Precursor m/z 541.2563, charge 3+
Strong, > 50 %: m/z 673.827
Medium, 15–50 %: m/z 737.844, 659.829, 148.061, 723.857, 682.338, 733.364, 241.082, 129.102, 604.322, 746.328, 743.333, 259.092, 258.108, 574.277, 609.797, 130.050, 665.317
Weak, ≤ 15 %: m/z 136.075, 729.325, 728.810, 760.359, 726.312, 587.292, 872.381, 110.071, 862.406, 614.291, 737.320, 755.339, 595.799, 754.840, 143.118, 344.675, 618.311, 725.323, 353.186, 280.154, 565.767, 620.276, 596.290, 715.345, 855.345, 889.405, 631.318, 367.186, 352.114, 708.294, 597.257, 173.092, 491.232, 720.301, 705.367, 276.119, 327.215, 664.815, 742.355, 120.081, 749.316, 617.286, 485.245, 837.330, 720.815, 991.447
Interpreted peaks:
m/z 148.061: y1
m/z 276.119: y2
m/z 631.318: y5
m/z 760.359: y6
m/z 889.405: y7
m/z 754.840: y12++
m/z 327.215: b3
m/z 604.322: b5
m/z 733.364: b6
m/z 367.186: b6++
m/z 862.406: b7
m/z 991.447: b8
m/z 574.277: b9++
m/z 609.797: b10++
m/z 673.827: b11++
m/z 130.050: y1-H2O
m/z 258.108: y2-H2O
m/z 259.092: y2-NH3
m/z 614.291: y5-NH3
m/z 742.355: y6-H2O
m/z 743.333: y6-NH3
m/z 872.381: y7-NH3
m/z 746.328: y12-NH3++
m/z 587.292: b5-NH3
m/z 565.767: b9-NH3++
m/z 664.815: b11-H2O++
m/z 665.317: b11-NH3++
m/z 143.118: a2
m/z 705.367: a6
m/z 485.245: ERAQ internal
m/z 136.075: imm. Y
m/z 755.339: y12++ isotope
Candidates, best first: {"LGRYNEEERAQQE": "99%"}
Mods: none
Molecular formula: C66H104N22O26
Calculated mass: 1620.7492 Da
Bond coverage: 10 of 12
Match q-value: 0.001
Protein's organism: Homo sapiens
Precursor neutral mass: 1620.747 Da

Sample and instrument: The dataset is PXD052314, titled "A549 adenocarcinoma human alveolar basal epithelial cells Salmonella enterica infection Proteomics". Species in the dataset: Escherichia coli and Homo sapiens. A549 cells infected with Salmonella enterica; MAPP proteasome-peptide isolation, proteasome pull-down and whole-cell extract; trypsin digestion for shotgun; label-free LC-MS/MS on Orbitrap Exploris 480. The spectra come from peptides that were not subjected to protease digestion. Instrument: Orbitrap Exploris 480 (fragmentation by HCD).